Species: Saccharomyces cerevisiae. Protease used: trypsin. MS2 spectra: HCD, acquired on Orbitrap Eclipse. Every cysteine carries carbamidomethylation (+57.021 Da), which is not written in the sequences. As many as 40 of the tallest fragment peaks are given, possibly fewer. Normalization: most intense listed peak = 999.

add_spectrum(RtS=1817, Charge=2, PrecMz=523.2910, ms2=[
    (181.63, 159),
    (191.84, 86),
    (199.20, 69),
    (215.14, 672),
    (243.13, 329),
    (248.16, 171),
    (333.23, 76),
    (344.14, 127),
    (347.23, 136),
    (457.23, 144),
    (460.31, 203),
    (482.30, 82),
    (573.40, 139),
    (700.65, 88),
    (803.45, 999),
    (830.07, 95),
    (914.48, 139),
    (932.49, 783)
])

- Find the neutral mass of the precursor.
  (m/z − 1.00728) × 2 = 1044.567 Da.

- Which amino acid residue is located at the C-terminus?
  K (lysine).

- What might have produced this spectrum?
  IEDDILVTK - 0.99

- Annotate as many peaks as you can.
  215.14 = a2; 243.13 = b2; 248.16 = y2; 344.14 = int DDI; 347.23 = y3; 457.23 = int DDIL; 460.31 = y4; 573.40 = y5; 803.45 = y7; 914.48 = y8-H2O; 932.49 = y8

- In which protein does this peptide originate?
  Uncharacterized peptidase YFR006W (YFR006W, P43590), residues 492 to 500.